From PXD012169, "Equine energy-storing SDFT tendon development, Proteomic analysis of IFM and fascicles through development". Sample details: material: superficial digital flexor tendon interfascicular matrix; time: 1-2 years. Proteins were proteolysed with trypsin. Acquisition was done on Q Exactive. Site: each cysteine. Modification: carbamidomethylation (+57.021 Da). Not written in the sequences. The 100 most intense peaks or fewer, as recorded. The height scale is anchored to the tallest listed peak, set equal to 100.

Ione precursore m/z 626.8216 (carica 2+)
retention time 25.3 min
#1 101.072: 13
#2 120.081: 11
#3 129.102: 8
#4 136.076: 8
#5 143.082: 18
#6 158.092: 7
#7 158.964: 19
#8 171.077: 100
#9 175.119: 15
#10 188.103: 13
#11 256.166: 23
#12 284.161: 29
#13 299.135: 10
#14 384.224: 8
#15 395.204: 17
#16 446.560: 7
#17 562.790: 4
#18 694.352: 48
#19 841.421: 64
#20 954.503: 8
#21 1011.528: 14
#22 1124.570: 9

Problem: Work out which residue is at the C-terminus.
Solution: It is arginine (R).

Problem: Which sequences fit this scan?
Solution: {"GAP[Oxidation]GIFGLEGYR": 0.90}

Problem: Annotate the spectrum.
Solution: 175.119: y1, 395.204: y3, 694.352: y6, 841.421: y7, 954.503: y8, 1011.528: y9, 1124.570: y10, 562.790: y10(2+), 299.135: b4, 158.092: y1-17, 101.072: a2, 143.082: internal P[Oxidation]G-28, 171.077: internal P[Oxidation]G, 284.161: internal P[Oxidation]GI, 120.081: F immonium, 136.076: Y immonium